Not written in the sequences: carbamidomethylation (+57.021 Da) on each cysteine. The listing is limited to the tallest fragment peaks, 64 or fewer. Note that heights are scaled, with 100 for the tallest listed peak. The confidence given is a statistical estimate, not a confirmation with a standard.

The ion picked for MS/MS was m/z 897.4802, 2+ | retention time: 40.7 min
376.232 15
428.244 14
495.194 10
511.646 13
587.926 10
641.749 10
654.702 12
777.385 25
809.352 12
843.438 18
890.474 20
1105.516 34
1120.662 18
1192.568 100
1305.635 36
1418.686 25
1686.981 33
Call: VLYLLSFDTANEPVGR, strong, 90%
Calculated mass: 1792.9359 Da
Precursor error: +5.5 ppm
Share of listed intensity explained: 46%
Precursor neutral mass: 1792.946 Da
Order taken from the database: V1-L4, F7-D8, T9-R16
Marked peaks:
376.232 15 ?
428.244 14 ?
495.194 10 ?
511.646 13 ?
587.926 10 ?
641.749 10 ?
654.702 12 ?
777.385 25 ?
809.352 12 ?
843.438 18 y8
890.474 20 ?
1105.516 34 y10
1120.662 18 ?
1192.568 100 y11
1305.635 36 y12
1418.686 25 ?
1686.981 33 ?

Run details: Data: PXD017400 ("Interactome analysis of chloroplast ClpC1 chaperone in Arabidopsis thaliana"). The analysed material came from Arabidopsis thaliana. The protein sample was treated with trypsin for digestion. Instrument used: Q Exactive.